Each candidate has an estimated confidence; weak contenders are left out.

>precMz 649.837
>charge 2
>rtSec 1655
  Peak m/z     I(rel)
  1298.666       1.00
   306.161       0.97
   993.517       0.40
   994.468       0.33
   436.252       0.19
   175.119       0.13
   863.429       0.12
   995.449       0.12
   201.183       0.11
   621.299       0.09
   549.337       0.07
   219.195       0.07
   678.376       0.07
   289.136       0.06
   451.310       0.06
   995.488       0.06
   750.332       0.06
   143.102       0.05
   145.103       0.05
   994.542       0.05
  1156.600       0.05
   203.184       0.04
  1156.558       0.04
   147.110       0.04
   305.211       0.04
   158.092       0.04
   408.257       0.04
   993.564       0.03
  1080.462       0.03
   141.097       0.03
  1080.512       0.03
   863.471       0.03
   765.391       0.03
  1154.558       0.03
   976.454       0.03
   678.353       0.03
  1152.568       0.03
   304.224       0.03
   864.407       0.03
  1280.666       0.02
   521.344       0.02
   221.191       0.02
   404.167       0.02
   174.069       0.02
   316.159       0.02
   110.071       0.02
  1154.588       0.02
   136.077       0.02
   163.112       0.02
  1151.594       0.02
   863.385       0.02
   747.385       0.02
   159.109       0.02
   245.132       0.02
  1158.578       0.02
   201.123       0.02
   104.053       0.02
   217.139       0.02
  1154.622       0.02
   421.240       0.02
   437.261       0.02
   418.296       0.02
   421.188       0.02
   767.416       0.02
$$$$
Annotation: precursor (1298.67); y_2 (306.16); b_6 (993.52); b_1 (436.25); y_1 (175.12); y_7 (863.43); y_5 (621.30); b_2 (549.34); b_3 (678.38); y_2-NH3 (289.14); y_6 (750.33); intact tag (305.21); y_1-NH3 (158.09); a_1 (408.26); a_2 (521.34); y_3-NH3 (404.17); internal SL (201.12); Imm-M (104.05); y_3 (421.19)
Peptide call: (itraq8)-MLESLDMR, almost certain
Theoretical neutral mass: 1297.6677 Da
Explained intensity: 65%
Bond coverage: 6 of 7
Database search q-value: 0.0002
Measured neutral mass: 1297.659 Da
Residues whose order the peaks leave open: S4-L5

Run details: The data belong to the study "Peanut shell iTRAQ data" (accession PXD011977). The origin of the sample is Arachis hypogaea. Conditions of this sample: run type: fraction series; material: shell; extract: high-pH reversed-phase peptide fraction; itraq channels: mixed treatment conditions. Digestion protease: trypsin. What were the spectra measured on? TripleTOF 5600.